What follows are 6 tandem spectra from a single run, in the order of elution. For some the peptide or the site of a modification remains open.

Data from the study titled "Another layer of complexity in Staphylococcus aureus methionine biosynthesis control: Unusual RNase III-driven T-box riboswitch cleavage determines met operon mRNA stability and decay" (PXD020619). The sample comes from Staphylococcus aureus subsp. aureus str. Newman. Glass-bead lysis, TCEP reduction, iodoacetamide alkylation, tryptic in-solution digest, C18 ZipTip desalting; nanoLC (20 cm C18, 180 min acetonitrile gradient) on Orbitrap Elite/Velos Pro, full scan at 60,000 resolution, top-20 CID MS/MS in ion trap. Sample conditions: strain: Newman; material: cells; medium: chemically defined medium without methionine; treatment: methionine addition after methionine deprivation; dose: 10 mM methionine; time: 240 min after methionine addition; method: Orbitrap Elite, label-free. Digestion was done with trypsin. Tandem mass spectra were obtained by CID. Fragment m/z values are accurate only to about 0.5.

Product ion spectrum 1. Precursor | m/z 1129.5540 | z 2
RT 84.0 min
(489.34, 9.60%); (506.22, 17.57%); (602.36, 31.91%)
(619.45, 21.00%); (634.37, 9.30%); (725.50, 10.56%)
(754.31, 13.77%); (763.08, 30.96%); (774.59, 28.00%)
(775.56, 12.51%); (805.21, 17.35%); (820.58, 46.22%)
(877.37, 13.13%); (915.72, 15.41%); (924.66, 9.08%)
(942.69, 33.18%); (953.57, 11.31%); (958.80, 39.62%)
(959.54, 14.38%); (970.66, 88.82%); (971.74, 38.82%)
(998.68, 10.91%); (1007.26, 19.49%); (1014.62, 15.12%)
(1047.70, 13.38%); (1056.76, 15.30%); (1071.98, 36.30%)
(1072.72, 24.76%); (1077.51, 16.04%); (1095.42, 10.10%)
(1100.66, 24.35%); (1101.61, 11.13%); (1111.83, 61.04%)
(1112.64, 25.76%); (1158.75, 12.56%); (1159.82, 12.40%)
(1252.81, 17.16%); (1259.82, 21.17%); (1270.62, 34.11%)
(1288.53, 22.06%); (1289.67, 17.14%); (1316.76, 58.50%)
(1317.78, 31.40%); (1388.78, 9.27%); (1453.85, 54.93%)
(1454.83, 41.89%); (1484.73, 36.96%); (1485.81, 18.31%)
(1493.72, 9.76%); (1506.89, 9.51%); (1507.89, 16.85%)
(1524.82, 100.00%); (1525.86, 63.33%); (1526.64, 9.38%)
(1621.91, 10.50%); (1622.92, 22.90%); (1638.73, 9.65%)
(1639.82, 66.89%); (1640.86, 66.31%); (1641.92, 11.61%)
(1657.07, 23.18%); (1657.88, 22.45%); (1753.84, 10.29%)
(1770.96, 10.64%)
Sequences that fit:
  DVQYLN[Deamidated]AHGTSTPVGDLNEVK [fairly high]
Theoretical neutral mass: 2257.0863 Da
Ion assignments:
(489.34, 9.60%) "y4 or b4-NH3"; (506.22, 17.57%) "b4"; (602.36, 31.91%) "y5"
(619.45, 21.00%) "b5"; (634.37, 9.30%) "?"; (725.50, 10.56%) "?"
(754.31, 13.77%) "?"; (763.08, 30.96%) "y15++"; (774.59, 28.00%) "y7"
(775.56, 12.51%) "y7 13C"; (805.21, 17.35%) "?"; (820.58, 46.22%) "y16++"
(877.37, 13.13%) "?"; (915.72, 15.41%) "?"; (924.66, 9.08%) "b8-H2O"
(942.69, 33.18%) "b8"; (953.57, 11.31%) "y9-NH3"; (958.80, 39.62%) "y18++"
(959.54, 14.38%) "?"; (970.66, 88.82%) "y9"; (971.74, 38.82%) "y9 13C"
(998.68, 10.91%) "?"; (1007.26, 19.49%) "b19++"; (1014.62, 15.12%) "?"
(1047.70, 13.38%) "?"; (1056.76, 15.30%) "b20++"; (1071.98, 36.30%) "y10 or y20++"
(1072.72, 24.76%) "?"; (1077.51, 16.04%) "?"; (1095.42, 10.10%) "?"
(1100.66, 24.35%) "b10"; (1101.61, 11.13%) "b10 13C"; (1111.83, 61.04%) "?"
(1112.64, 25.76%) "?"; (1158.75, 12.56%) "y11"; (1159.82, 12.40%) "?"
(1252.81, 17.16%) "?"; (1259.82, 21.17%) "y12"; (1270.62, 34.11%) "b12-H2O"
(1288.53, 22.06%) "b12"; (1289.67, 17.14%) "b12 13C"; (1316.76, 58.50%) "y13"
(1317.78, 31.40%) "y13 13C"; (1388.78, 9.27%) "?"; (1453.85, 54.93%) "y14"
(1454.83, 41.89%) "y14 13C"; (1484.73, 36.96%) "b14"; (1485.81, 18.31%) "b14 13C"
(1493.72, 9.76%) "?"; (1506.89, 9.51%) "y15-H2O"; (1507.89, 16.85%) "y15-NH3"
(1524.82, 100.00%) "y15"; (1525.86, 63.33%) "y15 13C"; (1526.64, 9.38%) "?"
(1621.91, 10.50%) "y16-H2O"; (1622.92, 22.90%) "y16-NH3"; (1638.73, 9.65%) "b16-H2O"
(1639.82, 66.89%) "y16"; (1640.86, 66.31%) "y16 13C"; (1641.92, 11.61%) "?"
(1657.07, 23.18%) "b16"; (1657.88, 22.45%) "b16 13C"; (1753.84, 10.29%) "?"
(1770.96, 10.64%) "?"

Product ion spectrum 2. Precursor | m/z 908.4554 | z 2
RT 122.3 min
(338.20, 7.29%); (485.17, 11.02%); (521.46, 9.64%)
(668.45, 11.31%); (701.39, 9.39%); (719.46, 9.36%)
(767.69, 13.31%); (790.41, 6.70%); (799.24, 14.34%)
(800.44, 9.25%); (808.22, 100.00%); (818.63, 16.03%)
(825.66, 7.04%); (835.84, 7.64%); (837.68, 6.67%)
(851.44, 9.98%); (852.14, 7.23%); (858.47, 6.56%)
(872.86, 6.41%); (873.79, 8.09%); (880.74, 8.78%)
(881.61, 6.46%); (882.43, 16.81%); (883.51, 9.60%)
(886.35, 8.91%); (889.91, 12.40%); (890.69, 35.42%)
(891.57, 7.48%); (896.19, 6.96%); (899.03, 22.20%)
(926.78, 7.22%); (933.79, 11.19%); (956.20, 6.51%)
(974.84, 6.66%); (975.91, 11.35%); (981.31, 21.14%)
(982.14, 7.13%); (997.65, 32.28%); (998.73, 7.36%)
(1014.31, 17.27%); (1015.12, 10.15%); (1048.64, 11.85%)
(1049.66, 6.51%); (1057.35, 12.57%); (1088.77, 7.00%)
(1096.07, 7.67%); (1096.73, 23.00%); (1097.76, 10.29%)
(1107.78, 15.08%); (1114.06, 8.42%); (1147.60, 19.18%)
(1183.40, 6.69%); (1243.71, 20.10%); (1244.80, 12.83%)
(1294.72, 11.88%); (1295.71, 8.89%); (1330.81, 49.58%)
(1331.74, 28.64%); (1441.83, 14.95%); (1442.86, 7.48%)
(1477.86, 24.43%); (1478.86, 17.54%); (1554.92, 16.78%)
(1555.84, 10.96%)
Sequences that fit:
  LSHFSFVDDVFFINK at M+1 [fairly high]
Theoretical neutral mass: 1813.9039 Da
Ion assignments:
(338.20, 7.29%) "b3"; (485.17, 11.02%) "?"; (521.46, 9.64%) "y4"
(668.45, 11.31%) "y5"; (701.39, 9.39%) "b6-H2O"; (719.46, 9.36%) "b6"
(767.69, 13.31%) "y6"; (790.41, 6.70%) "?"; (799.24, 14.34%) "?"
(800.44, 9.25%) "?"; (808.22, 100.00%) "y13++"; (818.63, 16.03%) "b7"
(825.66, 7.04%) "?"; (835.84, 7.64%) "?"; (837.68, 6.67%) "?"
(851.44, 9.98%) "?"; (852.14, 7.23%) "?"; (858.47, 6.56%) "?"
(872.86, 6.41%) "?"; (873.79, 8.09%) "?"; (880.74, 8.78%) "?"
(881.61, 6.46%) "?"; (882.43, 16.81%) "?"; (883.51, 9.60%) "?"
(886.35, 8.91%) "?"; (889.91, 12.40%) "?"; (890.69, 35.42%) "?"
(891.57, 7.48%) "?"; (896.19, 6.96%) "?"; (899.03, 22.20%) "precursor-H2O++"
(926.78, 7.22%) "?"; (933.79, 11.19%) "?"; (956.20, 6.51%) "?"
(974.84, 6.66%) "?"; (975.91, 11.35%) "?"; (981.31, 21.14%) "?"
(982.14, 7.13%) "?"; (997.65, 32.28%) "y8"; (998.73, 7.36%) "y8 13C"
(1014.31, 17.27%) "?"; (1015.12, 10.15%) "?"; (1048.64, 11.85%) "b9"
(1049.66, 6.51%) "b9 13C"; (1057.35, 12.57%) "?"; (1088.77, 7.00%) "?"
(1096.07, 7.67%) "?"; (1096.73, 23.00%) "y9"; (1097.76, 10.29%) "y9 13C"
(1107.78, 15.08%) "?"; (1114.06, 8.42%) "?"; (1147.60, 19.18%) "b10"
(1183.40, 6.69%) "?"; (1243.71, 20.10%) "y10"; (1244.80, 12.83%) "y10 13C"
(1294.72, 11.88%) "b11"; (1295.71, 8.89%) "b11 13C"; (1330.81, 49.58%) "y11"
(1331.74, 28.64%) "y11 13C"; (1441.83, 14.95%) "b12"; (1442.86, 7.48%) "b12 13C"
(1477.86, 24.43%) "y12"; (1478.86, 17.54%) "y12 13C"; (1554.92, 16.78%) "b13"
(1555.84, 10.96%) "b13 13C"

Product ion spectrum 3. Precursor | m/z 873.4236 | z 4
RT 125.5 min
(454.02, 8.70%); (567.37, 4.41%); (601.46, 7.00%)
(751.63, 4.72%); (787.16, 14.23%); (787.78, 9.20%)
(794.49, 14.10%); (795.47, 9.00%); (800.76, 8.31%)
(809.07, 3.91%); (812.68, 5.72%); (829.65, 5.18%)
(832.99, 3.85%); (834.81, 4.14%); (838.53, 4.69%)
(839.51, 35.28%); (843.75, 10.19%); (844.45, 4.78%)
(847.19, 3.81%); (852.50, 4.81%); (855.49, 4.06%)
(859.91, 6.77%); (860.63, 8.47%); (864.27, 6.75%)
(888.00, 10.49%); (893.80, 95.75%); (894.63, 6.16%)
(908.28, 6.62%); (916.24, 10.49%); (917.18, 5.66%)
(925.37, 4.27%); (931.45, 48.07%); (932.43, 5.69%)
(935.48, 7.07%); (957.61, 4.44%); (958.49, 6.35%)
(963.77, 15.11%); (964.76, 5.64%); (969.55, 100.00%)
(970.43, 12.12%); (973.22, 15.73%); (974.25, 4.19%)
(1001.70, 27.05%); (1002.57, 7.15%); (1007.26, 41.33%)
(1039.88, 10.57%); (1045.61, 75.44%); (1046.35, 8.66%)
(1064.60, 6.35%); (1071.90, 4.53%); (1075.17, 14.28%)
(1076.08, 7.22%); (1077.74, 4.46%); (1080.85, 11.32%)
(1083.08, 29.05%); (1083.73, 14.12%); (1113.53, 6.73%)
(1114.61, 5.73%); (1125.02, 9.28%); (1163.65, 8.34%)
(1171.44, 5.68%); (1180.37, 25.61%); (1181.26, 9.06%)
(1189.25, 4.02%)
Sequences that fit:
  ENIDLNIYRPLFGN[Deamidated]GSSPDEWKDEVPSIER [low]
Ion assignments:
(454.02, 8.70%) "?"; (567.37, 4.41%) "b5-H2O"; (601.46, 7.00%) "y5"
(751.63, 4.72%) "?"; (787.16, 14.23%) "?"; (787.78, 9.20%) "?"
(794.49, 14.10%) "b7-H2O"; (795.47, 9.00%) "b7-H2O 13C"; (800.76, 8.31%) "?"
(809.07, 3.91%) "?"; (812.68, 5.72%) "?"; (829.65, 5.18%) "?"
(832.99, 3.85%) "?"; (834.81, 4.14%) "?"; (838.53, 4.69%) "?"
(839.51, 35.28%) "y22+++"; (843.75, 10.19%) "?"; (844.45, 4.78%) "?"
(847.19, 3.81%) "?"; (852.50, 4.81%) "?"; (855.49, 4.06%) "?"
(859.91, 6.77%) "?"; (860.63, 8.47%) "?"; (864.27, 6.75%) "?"
(888.00, 10.49%) "?"; (893.80, 95.75%) "y23+++ or b16-H2O++"; (894.63, 6.16%) "?"
(908.28, 6.62%) "?"; (916.24, 10.49%) "y16++"; (917.18, 5.66%) "?"
(925.37, 4.27%) "?"; (931.45, 48.07%) "b24+++ or y24+++"; (932.43, 5.69%) "?"
(935.48, 7.07%) "?"; (957.61, 4.44%) "?"; (958.49, 6.35%) "?"
(963.77, 15.11%) "?"; (964.76, 5.64%) "?"; (969.55, 100.00%) "y25+++"
(970.43, 12.12%) "?"; (973.22, 15.73%) "?"; (974.25, 4.19%) "?"
(1001.70, 27.05%) "?"; (1002.57, 7.15%) "?"; (1007.26, 41.33%) "y26+++"
(1039.88, 10.57%) "?"; (1045.61, 75.44%) "y27+++"; (1046.35, 8.66%) "?"
(1064.60, 6.35%) "?"; (1071.90, 4.53%) "?"; (1075.17, 14.28%) "?"
(1076.08, 7.22%) "?"; (1077.74, 4.46%) "?"; (1080.85, 11.32%) "?"
(1083.08, 29.05%) "?"; (1083.73, 14.12%) "?"; (1113.53, 6.73%) "b9-H2O"
(1114.61, 5.73%) "?"; (1125.02, 9.28%) "?"; (1163.65, 8.34%) "?"
(1171.44, 5.68%) "?"; (1180.37, 25.61%) "y21++"; (1181.26, 9.06%) "?"
(1189.25, 4.02%) "?"

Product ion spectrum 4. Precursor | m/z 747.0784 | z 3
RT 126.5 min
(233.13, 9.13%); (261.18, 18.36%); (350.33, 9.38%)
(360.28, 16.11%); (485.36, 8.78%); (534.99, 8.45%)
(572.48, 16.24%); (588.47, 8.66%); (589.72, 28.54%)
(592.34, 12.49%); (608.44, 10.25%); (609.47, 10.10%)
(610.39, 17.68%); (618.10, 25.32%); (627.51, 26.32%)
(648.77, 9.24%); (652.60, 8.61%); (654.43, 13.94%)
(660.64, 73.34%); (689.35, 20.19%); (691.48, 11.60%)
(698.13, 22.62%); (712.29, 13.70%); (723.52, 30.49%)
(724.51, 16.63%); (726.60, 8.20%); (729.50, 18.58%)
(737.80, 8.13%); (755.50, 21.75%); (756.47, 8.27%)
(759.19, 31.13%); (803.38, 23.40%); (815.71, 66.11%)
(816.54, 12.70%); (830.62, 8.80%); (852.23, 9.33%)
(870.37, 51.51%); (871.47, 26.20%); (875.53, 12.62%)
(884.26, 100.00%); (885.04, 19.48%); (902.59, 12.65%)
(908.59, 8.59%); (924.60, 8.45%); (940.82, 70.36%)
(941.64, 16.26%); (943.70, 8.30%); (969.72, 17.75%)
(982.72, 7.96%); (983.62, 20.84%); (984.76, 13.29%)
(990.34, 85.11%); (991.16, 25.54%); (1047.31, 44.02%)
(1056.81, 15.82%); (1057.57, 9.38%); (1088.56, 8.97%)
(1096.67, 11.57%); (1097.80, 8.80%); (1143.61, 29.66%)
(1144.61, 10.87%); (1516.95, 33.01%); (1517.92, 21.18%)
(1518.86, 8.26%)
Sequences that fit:
  FLVLHIPYISSVDFGKFEK [high]
Theoretical neutral mass: 2238.2089 Da
Ion assignments:
(233.13, 9.13%) "a2"; (261.18, 18.36%) "b2"; (350.33, 9.38%) "?"
(360.28, 16.11%) "b3"; (485.36, 8.78%) "y8++"; (534.99, 8.45%) "?"
(572.48, 16.24%) "y10++"; (588.47, 8.66%) "?"; (589.72, 28.54%) "y15+++"
(592.34, 12.49%) "b10++ or b5-H2O"; (608.44, 10.25%) "y5"; (609.47, 10.10%) "?"
(610.39, 17.68%) "b5"; (618.10, 25.32%) "?"; (627.51, 26.32%) "?"
(648.77, 9.24%) "?"; (652.60, 8.61%) "?"; (654.43, 13.94%) "?"
(660.64, 73.34%) "y17+++"; (689.35, 20.19%) "?"; (691.48, 11.60%) "?"
(698.13, 22.62%) "?"; (712.29, 13.70%) "?"; (723.52, 30.49%) "b6"
(724.51, 16.63%) "b6 13C"; (726.60, 8.20%) "?"; (729.50, 18.58%) "?"
(737.80, 8.13%) "?"; (755.50, 21.75%) "y6"; (756.47, 8.27%) "y6 13C"
(759.19, 31.13%) "y13++"; (803.38, 23.40%) "?"; (815.71, 66.11%) "y14++"
(816.54, 12.70%) "?"; (830.62, 8.80%) "?"; (852.23, 9.33%) "?"
(870.37, 51.51%) "y7"; (871.47, 26.20%) "y7 13C"; (875.53, 12.62%) "?"
(884.26, 100.00%) "y15++"; (885.04, 19.48%) "?"; (902.59, 12.65%) "?"
(908.59, 8.59%) "?"; (924.60, 8.45%) "?"; (940.82, 70.36%) "y16++"
(941.64, 16.26%) "?"; (943.70, 8.30%) "?"; (969.72, 17.75%) "?"
(982.72, 7.96%) "b17++"; (983.62, 20.84%) "b8"; (984.76, 13.29%) "b8 13C"
(990.34, 85.11%) "y17++"; (991.16, 25.54%) "?"; (1047.31, 44.02%) "b18++"
(1056.81, 15.82%) "?"; (1057.57, 9.38%) "?"; (1088.56, 8.97%) "?"
(1096.67, 11.57%) "b9"; (1097.80, 8.80%) "b9 13C"; (1143.61, 29.66%) "y10"
(1144.61, 10.87%) "y10 13C"; (1516.95, 33.01%) "y13"; (1517.92, 21.18%) "y13 13C"
(1518.86, 8.26%) "?"

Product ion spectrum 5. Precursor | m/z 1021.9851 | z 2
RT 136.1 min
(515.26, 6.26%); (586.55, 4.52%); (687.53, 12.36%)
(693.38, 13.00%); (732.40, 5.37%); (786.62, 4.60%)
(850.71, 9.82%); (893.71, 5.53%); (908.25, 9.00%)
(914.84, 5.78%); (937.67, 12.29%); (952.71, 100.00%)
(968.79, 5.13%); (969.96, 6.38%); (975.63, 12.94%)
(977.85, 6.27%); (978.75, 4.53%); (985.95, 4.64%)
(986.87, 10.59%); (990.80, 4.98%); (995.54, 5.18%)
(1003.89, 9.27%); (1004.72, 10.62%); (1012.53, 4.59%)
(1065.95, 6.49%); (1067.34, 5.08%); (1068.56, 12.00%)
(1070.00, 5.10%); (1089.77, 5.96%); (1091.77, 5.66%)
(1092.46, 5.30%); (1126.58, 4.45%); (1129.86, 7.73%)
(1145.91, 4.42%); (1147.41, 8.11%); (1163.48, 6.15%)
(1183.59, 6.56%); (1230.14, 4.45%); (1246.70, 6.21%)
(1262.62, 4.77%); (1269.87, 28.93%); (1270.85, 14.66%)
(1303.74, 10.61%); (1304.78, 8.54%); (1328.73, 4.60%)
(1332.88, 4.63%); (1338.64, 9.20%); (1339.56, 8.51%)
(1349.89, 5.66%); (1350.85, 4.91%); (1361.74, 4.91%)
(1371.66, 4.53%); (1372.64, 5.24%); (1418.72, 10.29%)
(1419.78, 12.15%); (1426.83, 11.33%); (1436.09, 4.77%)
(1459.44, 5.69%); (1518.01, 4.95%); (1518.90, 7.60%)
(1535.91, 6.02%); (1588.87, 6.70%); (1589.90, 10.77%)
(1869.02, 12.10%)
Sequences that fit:
  [Delta:H(2)C(2)]-VAAWYDNEMSYTAQLVR [fairly high]
Theoretical neutral mass: 2041.9568 Da
Ion assignments:
(515.26, 6.26%) "?"; (586.55, 4.52%) "y5"; (687.53, 12.36%) "y6"
(693.38, 13.00%) "?"; (732.40, 5.37%) "b6"; (786.62, 4.60%) "?"
(850.71, 9.82%) "y7"; (893.71, 5.53%) "?"; (908.25, 9.00%) "?"
(914.84, 5.78%) "?"; (937.67, 12.29%) "y8"; (952.71, 100.00%) "?"
(968.79, 5.13%) "?"; (969.96, 6.38%) "?"; (975.63, 12.94%) "b8"
(977.85, 6.27%) "?"; (978.75, 4.53%) "?"; (985.95, 4.64%) "?"
(986.87, 10.59%) "?"; (990.80, 4.98%) "?"; (995.54, 5.18%) "?"
(1003.89, 9.27%) "?"; (1004.72, 10.62%) "?"; (1012.53, 4.59%) "?"
(1065.95, 6.49%) "?"; (1067.34, 5.08%) "?"; (1068.56, 12.00%) "y9"
(1070.00, 5.10%) "?"; (1089.77, 5.96%) "?"; (1091.77, 5.66%) "?"
(1092.46, 5.30%) "?"; (1126.58, 4.45%) "?"; (1129.86, 7.73%) "?"
(1145.91, 4.42%) "?"; (1147.41, 8.11%) "?"; (1163.48, 6.15%) "?"
(1183.59, 6.56%) "?"; (1230.14, 4.45%) "?"; (1246.70, 6.21%) "?"
(1262.62, 4.77%) "?"; (1269.87, 28.93%) "?"; (1270.85, 14.66%) "?"
(1303.74, 10.61%) "?"; (1304.78, 8.54%) "?"; (1328.73, 4.60%) "a11"
(1332.88, 4.63%) "?"; (1338.64, 9.20%) "b11-H2O"; (1339.56, 8.51%) "b11-H2O 13C"
(1349.89, 5.66%) "?"; (1350.85, 4.91%) "?"; (1361.74, 4.91%) "?"
(1371.66, 4.53%) "?"; (1372.64, 5.24%) "?"; (1418.72, 10.29%) "?"
(1419.78, 12.15%) "?"; (1426.83, 11.33%) "y12"; (1436.09, 4.77%) "?"
(1459.44, 5.69%) "?"; (1518.01, 4.95%) "?"; (1518.90, 7.60%) "?"
(1535.91, 6.02%) "?"; (1588.87, 6.70%) "?"; (1589.90, 10.77%) "y13"
(1869.02, 12.10%) "b16"

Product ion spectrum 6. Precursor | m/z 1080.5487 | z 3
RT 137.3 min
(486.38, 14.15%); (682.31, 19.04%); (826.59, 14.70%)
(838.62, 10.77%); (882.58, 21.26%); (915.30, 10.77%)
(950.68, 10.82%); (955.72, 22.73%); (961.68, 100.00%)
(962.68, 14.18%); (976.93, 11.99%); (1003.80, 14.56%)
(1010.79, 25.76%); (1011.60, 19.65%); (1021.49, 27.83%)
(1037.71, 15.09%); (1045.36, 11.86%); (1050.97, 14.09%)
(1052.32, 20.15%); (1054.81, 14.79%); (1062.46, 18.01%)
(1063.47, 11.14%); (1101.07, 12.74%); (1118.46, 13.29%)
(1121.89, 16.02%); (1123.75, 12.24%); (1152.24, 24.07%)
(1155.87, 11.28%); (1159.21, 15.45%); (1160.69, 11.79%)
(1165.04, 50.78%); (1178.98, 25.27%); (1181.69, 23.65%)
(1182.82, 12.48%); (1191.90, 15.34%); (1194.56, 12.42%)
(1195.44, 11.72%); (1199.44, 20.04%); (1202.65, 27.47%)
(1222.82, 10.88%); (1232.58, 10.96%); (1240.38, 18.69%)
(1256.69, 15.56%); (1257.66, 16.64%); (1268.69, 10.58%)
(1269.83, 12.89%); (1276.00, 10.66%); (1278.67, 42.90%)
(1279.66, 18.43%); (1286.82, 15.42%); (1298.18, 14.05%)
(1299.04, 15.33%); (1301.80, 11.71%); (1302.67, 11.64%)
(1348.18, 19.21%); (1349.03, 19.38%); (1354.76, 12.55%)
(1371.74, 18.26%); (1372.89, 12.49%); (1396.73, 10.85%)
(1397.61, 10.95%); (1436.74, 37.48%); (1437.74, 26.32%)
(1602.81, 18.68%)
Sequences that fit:
  IMTTLLSKDPDYIQGYLYLQSLYENEK at M+1 [fairly high]
Theoretical neutral mass: 3237.6155 Da
Ion assignments:
(486.38, 14.15%) "?"; (682.31, 19.04%) "y5"; (826.59, 14.70%) "?"
(838.62, 10.77%) "?"; (882.58, 21.26%) "y7"; (915.30, 10.77%) "?"
(950.68, 10.82%) "?"; (955.72, 22.73%) "?"; (961.68, 100.00%) "?"
(962.68, 14.18%) "?"; (976.93, 11.99%) "?"; (1003.80, 14.56%) "b9 or y16-H2O++"
(1010.79, 25.76%) "y8"; (1011.60, 19.65%) "y8 13C"; (1021.49, 27.83%) "?"
(1037.71, 15.09%) "?"; (1045.36, 11.86%) "?"; (1050.97, 14.09%) "?"
(1052.32, 20.15%) "?"; (1054.81, 14.79%) "?"; (1062.46, 18.01%) "?"
(1063.47, 11.14%) "?"; (1101.07, 12.74%) "?"; (1118.46, 13.29%) "?"
(1121.89, 16.02%) "?"; (1123.75, 12.24%) "y9"; (1152.24, 24.07%) "?"
(1155.87, 11.28%) "?"; (1159.21, 15.45%) "?"; (1160.69, 11.79%) "?"
(1165.04, 50.78%) "?"; (1178.98, 25.27%) "?"; (1181.69, 23.65%) "?"
(1182.82, 12.48%) "?"; (1191.90, 15.34%) "?"; (1194.56, 12.42%) "?"
(1195.44, 11.72%) "?"; (1199.44, 20.04%) "?"; (1202.65, 27.47%) "?"
(1222.82, 10.88%) "b21++"; (1232.58, 10.96%) "?"; (1240.38, 18.69%) "y20++"
(1256.69, 15.56%) "?"; (1257.66, 16.64%) "?"; (1268.69, 10.58%) "y10-H2O"
(1269.83, 12.89%) "?"; (1276.00, 10.66%) "?"; (1278.67, 42.90%) "b22++"
(1279.66, 18.43%) "?"; (1286.82, 15.42%) "y10"; (1298.18, 14.05%) "?"
(1299.04, 15.33%) "?"; (1301.80, 11.71%) "?"; (1302.67, 11.64%) "?"
(1348.18, 19.21%) "?"; (1349.03, 19.38%) "?"; (1354.76, 12.55%) "?"
(1371.74, 18.26%) "?"; (1372.89, 12.49%) "?"; (1396.73, 10.85%) "y23++"
(1397.61, 10.95%) "?"; (1436.74, 37.48%) "?"; (1437.74, 26.32%) "?"
(1602.81, 18.68%) "?"